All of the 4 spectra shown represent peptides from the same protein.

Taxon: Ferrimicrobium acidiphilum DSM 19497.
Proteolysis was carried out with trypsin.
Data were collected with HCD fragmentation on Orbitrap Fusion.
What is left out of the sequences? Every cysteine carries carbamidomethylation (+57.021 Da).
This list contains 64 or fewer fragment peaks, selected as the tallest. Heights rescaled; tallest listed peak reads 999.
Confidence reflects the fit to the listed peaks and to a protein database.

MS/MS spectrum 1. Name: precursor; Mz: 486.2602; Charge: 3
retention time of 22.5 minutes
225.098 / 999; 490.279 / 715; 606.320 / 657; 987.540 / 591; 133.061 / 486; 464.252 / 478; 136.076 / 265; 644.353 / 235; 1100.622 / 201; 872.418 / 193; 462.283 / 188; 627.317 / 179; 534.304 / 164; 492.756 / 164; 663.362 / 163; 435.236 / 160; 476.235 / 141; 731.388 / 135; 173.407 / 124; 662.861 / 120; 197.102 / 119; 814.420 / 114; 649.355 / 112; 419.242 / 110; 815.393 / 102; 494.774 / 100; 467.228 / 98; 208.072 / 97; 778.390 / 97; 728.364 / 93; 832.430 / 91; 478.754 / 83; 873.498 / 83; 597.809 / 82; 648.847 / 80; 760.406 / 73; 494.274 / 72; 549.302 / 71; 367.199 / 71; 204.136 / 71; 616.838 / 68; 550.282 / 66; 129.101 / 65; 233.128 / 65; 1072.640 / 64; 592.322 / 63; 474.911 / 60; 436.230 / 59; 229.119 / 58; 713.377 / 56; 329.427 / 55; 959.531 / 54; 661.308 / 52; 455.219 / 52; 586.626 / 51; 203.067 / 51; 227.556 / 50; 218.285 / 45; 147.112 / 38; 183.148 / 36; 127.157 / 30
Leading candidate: SHPIVQGQHININ
Posterior probability: 0.99
Could also be: none in contention
Annotation: 133.061 -> y1 | 197.102 -> a2 | 225.098 -> b2 | 229.119 -> y2-NH3 | 435.236 -> b4 | 436.230 -> internal GQHI | 492.756 -> b9²⁺ | 534.304 -> b5 | 549.302 -> b10²⁺ | 597.809 -> b11-NH3²⁺ | 606.320 -> b11²⁺ | 616.838 -> y11²⁺ | 644.353 -> b6-H2O | 662.861 -> b12²⁺ | 663.362 -> b12²⁺ iso1 | 778.390 -> y7-NH3

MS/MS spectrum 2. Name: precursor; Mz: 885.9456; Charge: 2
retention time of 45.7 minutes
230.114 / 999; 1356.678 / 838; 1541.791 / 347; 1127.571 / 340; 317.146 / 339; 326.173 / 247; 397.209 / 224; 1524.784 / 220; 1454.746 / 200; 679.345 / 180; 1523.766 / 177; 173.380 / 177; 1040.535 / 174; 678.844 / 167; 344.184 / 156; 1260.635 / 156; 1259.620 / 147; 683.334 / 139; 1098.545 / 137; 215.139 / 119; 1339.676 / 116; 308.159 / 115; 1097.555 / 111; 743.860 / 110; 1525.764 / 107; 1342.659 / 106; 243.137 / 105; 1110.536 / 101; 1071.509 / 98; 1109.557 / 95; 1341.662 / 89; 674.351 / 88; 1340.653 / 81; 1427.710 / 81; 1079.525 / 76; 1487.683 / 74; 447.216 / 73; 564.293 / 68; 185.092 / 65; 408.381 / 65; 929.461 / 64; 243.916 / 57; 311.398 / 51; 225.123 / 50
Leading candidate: ELTAPPFGHFPFLSPN
Posterior probability: 0.99
Could also be: none in contention
Annotation: 185.092 -> internal SP | 215.139 -> a2 | 225.123 -> b2-H2O | 230.114 -> y2 | 243.137 -> b2 | 317.146 -> y3 | 326.173 -> b3-H2O | 344.184 -> b3 | 397.209 -> b4-H2O | 674.351 -> y6 | 678.844 -> y12²⁺ | 679.345 -> y12²⁺ iso1 | 683.334 -> internal PPFGHF | 1079.525 -> b10-H2O | 1097.555 -> b10 | 1259.620 -> y11 | 1260.635 -> y11 iso1 | 1341.662 -> b12 | 1342.659 -> b12 iso1 | 1356.678 -> y12 | 1427.710 -> y13 | 1454.746 -> b13 | 1523.766 -> b14-H2O | 1541.791 -> b14

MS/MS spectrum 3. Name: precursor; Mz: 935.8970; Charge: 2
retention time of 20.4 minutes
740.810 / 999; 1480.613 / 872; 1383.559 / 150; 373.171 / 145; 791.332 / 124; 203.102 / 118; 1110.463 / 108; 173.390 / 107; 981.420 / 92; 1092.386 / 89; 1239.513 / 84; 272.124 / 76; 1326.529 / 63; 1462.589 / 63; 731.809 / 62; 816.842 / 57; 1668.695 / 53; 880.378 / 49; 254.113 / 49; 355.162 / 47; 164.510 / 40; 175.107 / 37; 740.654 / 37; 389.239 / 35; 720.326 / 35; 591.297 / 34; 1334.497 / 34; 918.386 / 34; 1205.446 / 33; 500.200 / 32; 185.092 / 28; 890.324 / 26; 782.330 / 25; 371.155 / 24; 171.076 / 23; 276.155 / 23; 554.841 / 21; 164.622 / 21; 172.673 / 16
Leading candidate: TTSTPGSEETCESDIEK
Posterior probability: 0.99
Could also be: none in contention
Annotation: 175.107 -> a2 | 185.092 -> b2-H2O | 203.102 -> b2 | 272.124 -> b3-H2O | 276.155 -> y2 | 371.155 -> internal PGSE | 373.171 -> b4-H2O | 389.239 -> y3 | 500.200 -> internal PGSEE | 591.297 -> y5 | 731.809 -> y13-H2O²⁺ | 740.810 -> y13²⁺ | 782.330 -> y14-H2O²⁺ | 791.332 -> y14²⁺ | 880.378 -> y7 | 981.420 -> y8 | 1110.463 -> y9 | 1239.513 -> y10 | 1326.529 -> y11 | 1383.559 -> y12 | 1462.589 -> y13-H2O | 1480.613 -> y13 | 1668.695 -> y15

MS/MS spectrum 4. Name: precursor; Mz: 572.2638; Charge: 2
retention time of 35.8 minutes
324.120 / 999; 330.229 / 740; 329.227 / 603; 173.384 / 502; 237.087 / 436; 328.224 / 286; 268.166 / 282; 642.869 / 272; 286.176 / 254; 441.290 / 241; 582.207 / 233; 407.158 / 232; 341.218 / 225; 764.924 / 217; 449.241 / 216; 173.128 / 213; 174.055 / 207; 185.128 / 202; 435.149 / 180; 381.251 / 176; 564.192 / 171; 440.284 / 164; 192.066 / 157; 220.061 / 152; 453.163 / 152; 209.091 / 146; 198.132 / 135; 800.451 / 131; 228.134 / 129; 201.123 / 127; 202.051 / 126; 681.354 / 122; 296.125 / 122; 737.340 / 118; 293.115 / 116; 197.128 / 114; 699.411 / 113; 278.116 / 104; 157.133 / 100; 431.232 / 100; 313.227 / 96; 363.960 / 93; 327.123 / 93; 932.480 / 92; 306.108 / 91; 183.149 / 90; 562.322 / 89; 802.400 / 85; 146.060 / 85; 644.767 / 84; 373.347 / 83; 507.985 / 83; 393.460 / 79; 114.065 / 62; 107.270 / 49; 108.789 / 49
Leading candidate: IATLYEESW[Dioxidation]
Posterior probability: 0.90
Could also be: none in contention
Annotation: 157.133 -> a2 | 185.128 -> b2 | 237.087 -> y1 | 268.166 -> b3-H2O | 286.176 -> b3 | 306.108 -> y2-H2O | 324.120 -> y2 | 381.251 -> b4-H2O | 435.149 -> y3-H2O | 449.241 -> internal ATLY | 453.163 -> y3 | 562.322 -> b5 | 564.192 -> y4-H2O | 582.207 -> y4 | 802.400 -> b7-H2O

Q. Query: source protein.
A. WD40-like Beta Propeller Repeat protein (FEAC_03170, A0A0D8FXK3).

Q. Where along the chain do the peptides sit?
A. ELTAPPFGHFPFLSPN (72-87), TTSTPGSEETCESDIEK (94-110), SHPIVQGQHININ (117-129), IATLYEESW (323-331).

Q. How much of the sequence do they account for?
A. Residue count: 55 covered of 331 total (17%).